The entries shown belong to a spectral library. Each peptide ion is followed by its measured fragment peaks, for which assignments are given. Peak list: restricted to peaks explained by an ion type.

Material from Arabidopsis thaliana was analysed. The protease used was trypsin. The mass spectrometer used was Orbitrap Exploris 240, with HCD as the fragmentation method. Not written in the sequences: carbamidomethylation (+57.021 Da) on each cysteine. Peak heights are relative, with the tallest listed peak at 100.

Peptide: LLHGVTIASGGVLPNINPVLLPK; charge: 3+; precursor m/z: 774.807
110.072; 8 = immonium H
129.102; 15 = y1-18
147.113; 10 = y1
159.077; 3 = int(AS)
169.135; 4 = int(PV-28)
183.150; 5 = int(LP-28)
184.109; 4 = int(PN-28)
187.145; 5 = int(TI-28)
197.129; 3 = int(PV)
199.182; 5 = a2
200.140; 3 = int(NI-28)
201.125; 3 = int(VT)
202.083; 5 = int(SGG)
211.145; 4 = int(LP)
212.104; 31 = int(PN)
215.140; 3 = int(TI)
226.156; 6 = y2-18
227.177; 3 = b2
228.136; 4 = int(NI)
244.166; 42 = y2
273.122; 3 = int(ASGG)
310.214; 7 = int(VLP)
311.173; 4 = int(NPV)
325.188; 14 = int(LPN)
357.251; 11 = y3
364.236; 6 = b3
421.257; 4 = b4
423.298; 5 = int(PVLL)
424.256; 9 = int(VLPN)
439.230; 18 = int(PNIN)
446.773; 3 = b9^2
466.273; 6 = b10-18^2
470.332; 3 = y4
475.280; 3 = b10^2
492.328; 3 = a5
494.783; 5 = b11-18^2
503.789; 13 = b11^2
520.323; 13 = b5
544.325; 3 = b12-18^2
552.843; 39 = y10^2
603.367; 6 = b6-18
609.388; 10 = y11^2
621.373; 11 = b6
635.354; 5 = int(PNINPV)
666.460; 22 = y6
716.447; 12 = b7-18
734.461; 12 = b7
780.510; 16 = y7
805.498; 21 = b8
874.518; 4 = b9-18
892.529; 9 = b9
893.575; 12 = y8
931.541; 3 = b10-18
974.586; 3 = b20-18^2
1006.571; 77 = b11
1087.655; 7 = y10-17
1104.680; 100 = y10
1217.777; 9 = y11
1218.732; 26 = b13
Probability: 99%